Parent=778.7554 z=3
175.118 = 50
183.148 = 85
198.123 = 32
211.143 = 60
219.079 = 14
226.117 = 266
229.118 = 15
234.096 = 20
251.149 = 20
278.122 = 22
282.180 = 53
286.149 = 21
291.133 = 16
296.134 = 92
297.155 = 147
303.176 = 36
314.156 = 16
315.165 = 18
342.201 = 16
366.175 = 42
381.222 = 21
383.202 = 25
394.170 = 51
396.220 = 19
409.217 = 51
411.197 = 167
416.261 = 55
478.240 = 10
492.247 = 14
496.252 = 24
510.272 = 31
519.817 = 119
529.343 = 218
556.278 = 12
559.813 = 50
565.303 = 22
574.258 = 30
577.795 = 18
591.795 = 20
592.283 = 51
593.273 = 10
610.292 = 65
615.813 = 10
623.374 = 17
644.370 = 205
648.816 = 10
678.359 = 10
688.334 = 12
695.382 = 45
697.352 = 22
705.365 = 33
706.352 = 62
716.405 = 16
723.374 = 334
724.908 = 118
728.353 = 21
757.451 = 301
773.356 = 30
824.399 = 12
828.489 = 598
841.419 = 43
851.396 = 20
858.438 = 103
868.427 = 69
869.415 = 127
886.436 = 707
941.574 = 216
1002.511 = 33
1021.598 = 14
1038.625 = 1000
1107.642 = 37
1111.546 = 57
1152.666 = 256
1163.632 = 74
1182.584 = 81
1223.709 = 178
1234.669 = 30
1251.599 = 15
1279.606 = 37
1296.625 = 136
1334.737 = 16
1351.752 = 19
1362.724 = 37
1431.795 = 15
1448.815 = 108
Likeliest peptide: GTHLSNLYPQANPLAIDLLQR
Confidence in the match: very strong, 99%
Alternatives: none
Calculated monoisotopic mass: 2333.2492 Da; Mass error: -2.1 ppm; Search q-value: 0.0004; Stretches of unproven order: G1-H3
Annotated peaks: y9 at 1038.625, b8 at 886.436, y7 at 828.489, b7 at 723.374, y6 at 757.451, int PQ at 226.117, y10 at 1152.666, y4 at 529.343, y8 at 941.574, y5 at 644.370, y11 at 1223.709, int PQAN at 411.197, int PQA at 297.155, b12 at 1296.625, b8-17 at 869.415, y9^2+ at 519.817, y13^2+ at 724.908, y13 at 1448.815, a8 at 858.438, b3 at 296.134, int PL-28 at 183.148, b11 at 1182.584, b8-18 at 868.427, b6 at 610.292, b7-17 at 706.352, int PL at 211.143, b10 at 1111.546, y3 at 416.261, int PLA at 282.180, b6-18 at 592.283, b4 at 409.217, y1 at 175.118, a7 at 695.382, b12-17 at 1279.606, y2 at 303.176, b7-18 at 705.365, int PQ-28 at 198.123, b5 at 496.252, b3-18 at 278.122, y2-17 at 286.149, a4 at 381.222, b11^2+ at 591.795, int HL at 251.149, int ANPL at 396.220, y12 at 1351.752, int LSN at 315.165, int PLAIDL at 623.374, y12-17 at 1334.737, int IDL at 342.201, int ID at 229.118, y13-17 at 1431.795, y9-17 at 1021.598, b9^2+ at 492.247, b10^2+ at 556.278, b13-18^2+ at 688.334, b12^2+ at 648.816, b5-18 at 478.240

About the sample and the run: The sample was obtained from Arabidopsis thaliana. For digestion, trypsin was used.